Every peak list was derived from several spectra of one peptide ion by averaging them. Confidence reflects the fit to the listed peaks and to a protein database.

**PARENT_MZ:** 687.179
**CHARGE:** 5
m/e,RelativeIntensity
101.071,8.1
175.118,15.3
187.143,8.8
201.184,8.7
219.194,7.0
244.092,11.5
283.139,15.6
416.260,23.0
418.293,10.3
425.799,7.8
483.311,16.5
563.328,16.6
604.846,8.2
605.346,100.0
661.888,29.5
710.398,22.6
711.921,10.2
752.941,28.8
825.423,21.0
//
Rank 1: (itraq8)-IK(itraq8)DEDIVTLVDQFPGQSIDFFGALR, probable, 90%
Monoisotopic mass: 3430.8598 Da
Protein: Ribulose bisphosphate carboxylase/oxygenase activase, chloroplastic (RCA, P10896)
Ions assigned: {"101.071": "imm Q", "175.118": "y1", "244.092": "int DQ", "283.139": "int PGQ", "416.260": "y4", "418.293": "b1", "425.799": "b2++", "483.311": "b3++", "563.328": "y5", "605.346": "b5++", "661.888": "b6++", "710.398": "y6", "752.941": "b8-H2O++", "825.423": "y7"}

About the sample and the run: Biological source: Arabidopsis thaliana. The method of fragmentation was HCD.